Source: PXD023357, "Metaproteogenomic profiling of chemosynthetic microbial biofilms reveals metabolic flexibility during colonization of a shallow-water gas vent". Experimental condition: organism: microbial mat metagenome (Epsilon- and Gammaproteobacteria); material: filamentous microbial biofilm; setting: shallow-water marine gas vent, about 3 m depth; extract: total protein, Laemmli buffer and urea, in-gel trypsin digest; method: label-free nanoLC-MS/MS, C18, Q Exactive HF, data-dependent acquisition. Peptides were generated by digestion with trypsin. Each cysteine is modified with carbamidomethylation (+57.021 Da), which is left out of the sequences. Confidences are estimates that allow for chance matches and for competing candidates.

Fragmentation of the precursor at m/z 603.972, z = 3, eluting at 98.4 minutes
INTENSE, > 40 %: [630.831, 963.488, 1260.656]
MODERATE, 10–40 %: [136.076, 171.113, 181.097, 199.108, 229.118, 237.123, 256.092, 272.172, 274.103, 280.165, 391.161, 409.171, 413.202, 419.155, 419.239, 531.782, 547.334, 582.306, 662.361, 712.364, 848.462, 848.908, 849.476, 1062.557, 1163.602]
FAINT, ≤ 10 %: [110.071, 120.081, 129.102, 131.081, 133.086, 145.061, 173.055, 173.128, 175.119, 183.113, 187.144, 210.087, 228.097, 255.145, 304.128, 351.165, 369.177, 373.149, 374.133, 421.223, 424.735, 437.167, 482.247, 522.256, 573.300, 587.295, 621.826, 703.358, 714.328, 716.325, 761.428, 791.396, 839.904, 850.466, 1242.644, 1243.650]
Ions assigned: F immonium = 120.08 | Y immonium = 136.08 | internal-N[Deamidated]G-CO = 145.06 | internal-PT-CO = 171.11 | internal-N[Deamidated]G = 173.06 | y1+ = 175.12 | internal-PT-H2O = 181.10 | internal-PT = 199.11 | b2+ = 229.12 | y2-NH3+ = 255.15 | internal-N[Deamidated]GT-H2O = 256.09 | y2+ = 272.17 | internal-N[Deamidated]GT = 274.10 | b4-H2O+ = 369.18 | internal-PTVD = 413.20 | y3+ = 419.24 | y7++ = 424.74 | internal-N[Deamidated]GTY = 437.17 | y8++ = 482.25 | y9++ = 531.78 | y4+ = 547.33 | y10-H2O++ = 573.30 | y10++ = 582.31 | y11-H2O++ = 621.83 | y11++ = 630.83 | y5+ = 662.36 | y12-H2O++ = 703.36 | y12++ = 712.36 | y6+ = 761.43 | y14++ = 791.40 | y15-H2O++ = 839.90 | y7+ = 848.46 | y15++ = 848.91 | y8+ = 963.49 | y9+ = 1062.56 | y10+ = 1163.60 | y11-H2O+ = 1242.64 | y11+ = 1260.66
Assignment: LN[Deamidated]GTYPTVDSVDKFPR [99%]
Modifications: deamidation on N2
Elemental formula: C81H124N20O27
Share of listed intensity explained: 79%
Cleavages seen: 14 of 15
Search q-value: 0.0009
Observed mass: 1808.894 Da
Order not fixed by the main ion series: G3-T4